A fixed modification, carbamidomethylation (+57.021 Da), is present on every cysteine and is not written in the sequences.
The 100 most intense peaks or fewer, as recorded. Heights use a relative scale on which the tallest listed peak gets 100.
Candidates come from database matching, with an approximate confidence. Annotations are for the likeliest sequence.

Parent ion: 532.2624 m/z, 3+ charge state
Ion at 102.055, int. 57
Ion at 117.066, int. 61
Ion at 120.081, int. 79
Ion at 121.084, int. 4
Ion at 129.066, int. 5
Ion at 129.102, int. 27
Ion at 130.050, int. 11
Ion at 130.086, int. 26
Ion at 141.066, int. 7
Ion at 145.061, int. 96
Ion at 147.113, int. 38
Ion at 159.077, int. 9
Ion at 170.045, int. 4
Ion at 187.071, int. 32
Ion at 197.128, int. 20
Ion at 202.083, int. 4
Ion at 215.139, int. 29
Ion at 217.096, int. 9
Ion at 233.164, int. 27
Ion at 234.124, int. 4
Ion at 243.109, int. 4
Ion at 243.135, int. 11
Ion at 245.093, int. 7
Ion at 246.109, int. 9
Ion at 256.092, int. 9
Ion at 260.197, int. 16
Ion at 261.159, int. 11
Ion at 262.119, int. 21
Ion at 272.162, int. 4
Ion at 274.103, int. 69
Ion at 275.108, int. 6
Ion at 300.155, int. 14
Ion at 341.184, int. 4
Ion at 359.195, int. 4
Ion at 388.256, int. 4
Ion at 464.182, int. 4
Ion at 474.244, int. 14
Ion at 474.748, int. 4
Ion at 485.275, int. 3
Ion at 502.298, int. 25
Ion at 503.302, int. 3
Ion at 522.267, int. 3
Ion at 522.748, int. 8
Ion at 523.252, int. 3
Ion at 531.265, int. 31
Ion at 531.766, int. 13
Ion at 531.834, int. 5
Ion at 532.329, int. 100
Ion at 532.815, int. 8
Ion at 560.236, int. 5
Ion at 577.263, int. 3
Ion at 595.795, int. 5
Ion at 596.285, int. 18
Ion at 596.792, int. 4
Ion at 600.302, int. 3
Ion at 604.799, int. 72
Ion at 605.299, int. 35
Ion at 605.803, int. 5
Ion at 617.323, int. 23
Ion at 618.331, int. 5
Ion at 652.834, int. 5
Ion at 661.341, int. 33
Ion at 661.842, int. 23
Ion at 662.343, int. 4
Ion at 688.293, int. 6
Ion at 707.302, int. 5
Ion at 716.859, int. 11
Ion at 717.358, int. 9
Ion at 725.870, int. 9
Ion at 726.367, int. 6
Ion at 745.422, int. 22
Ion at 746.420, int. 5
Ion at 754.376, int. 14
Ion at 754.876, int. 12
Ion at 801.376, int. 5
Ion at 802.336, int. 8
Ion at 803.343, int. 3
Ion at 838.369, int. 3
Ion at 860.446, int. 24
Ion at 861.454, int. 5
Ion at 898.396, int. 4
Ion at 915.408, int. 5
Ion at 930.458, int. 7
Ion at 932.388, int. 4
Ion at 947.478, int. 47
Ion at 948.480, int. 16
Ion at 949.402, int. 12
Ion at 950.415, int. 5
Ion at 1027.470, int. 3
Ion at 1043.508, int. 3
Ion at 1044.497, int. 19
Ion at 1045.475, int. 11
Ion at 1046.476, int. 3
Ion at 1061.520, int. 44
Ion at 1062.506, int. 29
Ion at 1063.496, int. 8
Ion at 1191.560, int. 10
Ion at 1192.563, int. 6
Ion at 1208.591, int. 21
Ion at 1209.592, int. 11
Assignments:
| m/z | ion |
|---|---|
| 147.113 | y1 |
| 260.197 | y2 |
| 388.256 | y3 |
| 502.298 | y4 |
| 617.323 | y5 |
| 745.422 | y6 |
| 860.446 | y7 |
| 947.478 | y8 |
| 474.244 | y8²⁺ |
| 1061.520 | y9 |
| 1208.591 | y10 |
| 604.799 | y10²⁺ |
| 661.341 | y11²⁺ |
| 754.376 | y13²⁺ |
| 145.061 | b2 |
| 274.103 | b3 |
| 129.102 | y1-H2O |
| 130.086 | y1-NH3 |
| 485.275 | y4-NH3 |
| 600.302 | y5-NH3 |
| 930.458 | y8-NH3 |
| 1043.508 | y9-H2O |
| 1044.497 | y9-NH3 |
| 522.748 | y9-NH3²⁺ |
| 1191.560 | y10-NH3 |
| 595.795 | y10-H2O²⁺ |
| 596.285 | y10-NH3²⁺ |
| 716.859 | y12-H2O²⁺ |
| 256.092 | b3-H2O |
| 117.066 | a2 |
| 246.109 | a3 |
| 159.077 | int. GE-CO |
| 187.071 | int. GE |
| 202.083 | int. NS |
| 215.139 | int. EI-CO |
| 233.164 | int. IF-CO |
| 234.124 | int. FN-CO |
| 243.109 | int. NQ |
| 243.135 | int. EI |
| 261.159 | int. IF |
| 262.119 | int. FN |
| 300.155 | int. GEI |
| 102.055 | immonium E |
| 120.081 | immonium F |
| 121.084 | immonium F isotope |
| 275.108 | b3 isotope |
| 474.748 | y8²⁺ isotope |
| 503.302 | y4 isotope |
| 523.252 | y9-NH3²⁺ isotope |
| 596.792 | y10-NH3²⁺ isotope |
| 605.299 | y10²⁺ isotope |
| 605.803 | y10²⁺ 2nd isotope |
| 618.331 | y5 isotope |
| 661.842 | y11²⁺ isotope |
| 662.343 | y11²⁺ 2nd isotope |
| 717.358 | y12-H2O²⁺ isotope |
| 746.420 | y6 isotope |
| 754.876 | y13²⁺ isotope |
| 861.454 | y7 isotope |
| 948.480 | y8 isotope |
| 1192.563 | y10-NH3 isotope |
| 1209.592 | y10 isotope |
First choice: SGEIFNSDKDNQIK 99%
PTMs: none
Precursor mass error: +1.2 ppm
Share of listed intensity explained: 77%
Bonds covered: 13 of 13
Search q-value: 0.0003
Protein's organism: Homo sapiens
Stretches of unproven order: none

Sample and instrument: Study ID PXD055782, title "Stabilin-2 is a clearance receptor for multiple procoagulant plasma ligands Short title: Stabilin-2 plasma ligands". Sample origin: Homo sapiens. Digested with trypsin. The spectra come from Q Exactive, and fragmentation was by HCD.